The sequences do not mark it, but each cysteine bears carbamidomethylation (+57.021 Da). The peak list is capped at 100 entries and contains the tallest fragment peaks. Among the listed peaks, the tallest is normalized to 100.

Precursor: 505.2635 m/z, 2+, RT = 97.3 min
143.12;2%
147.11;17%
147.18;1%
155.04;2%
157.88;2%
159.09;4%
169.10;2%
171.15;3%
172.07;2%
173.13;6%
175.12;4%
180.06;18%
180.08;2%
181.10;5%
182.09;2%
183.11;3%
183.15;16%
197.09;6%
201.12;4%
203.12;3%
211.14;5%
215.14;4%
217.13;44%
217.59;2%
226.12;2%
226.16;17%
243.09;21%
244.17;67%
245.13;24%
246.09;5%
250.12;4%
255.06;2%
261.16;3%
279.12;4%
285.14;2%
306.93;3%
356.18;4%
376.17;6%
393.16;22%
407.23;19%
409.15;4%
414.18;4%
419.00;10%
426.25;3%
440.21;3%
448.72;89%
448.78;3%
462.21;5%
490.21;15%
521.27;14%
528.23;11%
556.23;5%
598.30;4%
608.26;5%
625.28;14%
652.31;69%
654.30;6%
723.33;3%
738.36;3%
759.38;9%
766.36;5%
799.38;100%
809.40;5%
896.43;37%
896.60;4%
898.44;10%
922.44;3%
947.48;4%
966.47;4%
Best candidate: IPFMNYPK
Probability correct: 0.70
Competing matches: LPFMNYPK - 0.25
Neutral mass: 1008.512 Da
What each peak is (best match): y6 at 799.38; y7++ at 448.72; y5 at 652.31; y2 at 244.17; internal PF-CO at 217.13; y7 at 896.43; internal PF at 245.13; internal FMN at 393.16; y3 at 407.23; y1 at 147.11; y2-H2O at 226.16; a2 at 183.15; internal PFMN at 490.21; y4 at 521.27; internal PFM at 376.17; internal FMNY at 556.23; b6 at 766.36; b2 at 211.14; internal MN at 246.09; internal MNY at 409.15; internal FM at 279.12; y7-NH3++ at 440.21

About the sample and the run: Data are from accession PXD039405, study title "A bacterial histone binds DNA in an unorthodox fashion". The sample: organism: Bdellovibrio bacteriovorus; material: cells; extract: whole cell extract; method: Q Exactive, HCD, 120 min gradient. The proteins underwent trypsin digestion. Fragmentation: HCD.